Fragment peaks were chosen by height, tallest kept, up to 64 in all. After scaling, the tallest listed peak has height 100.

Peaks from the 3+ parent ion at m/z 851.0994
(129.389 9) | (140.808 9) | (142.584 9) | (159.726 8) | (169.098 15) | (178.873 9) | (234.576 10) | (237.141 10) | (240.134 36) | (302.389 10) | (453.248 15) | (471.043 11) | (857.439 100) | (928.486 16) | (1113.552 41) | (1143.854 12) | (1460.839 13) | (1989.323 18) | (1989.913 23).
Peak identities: 857.439 -> y9 | 1113.552 -> y13 | 240.134 -> b2-H2O | 928.486 -> y10 | 169.098 -> internal AP | 453.248 -> internal PVGGAA
Call: EKLSSMPVGGAAPAAAGGAAPAAAAAEEK [0.60]
Neutral mass: 2550.276 Da

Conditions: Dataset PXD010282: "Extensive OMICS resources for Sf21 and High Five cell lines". The study's record names Spodoptera frugiperda and Trichoplusia ni. Experimental condition: strain: High Five; material: cells; extract: tryptic peptides, high pH reversed-phase prefractionated; method: MaxQuant Andromeda peak list, HCD FTMS. The peptides result from digestion with trypsin. Peaks come from MaxQuant's processed lists, in which most multiply charged fragments are given as 1+.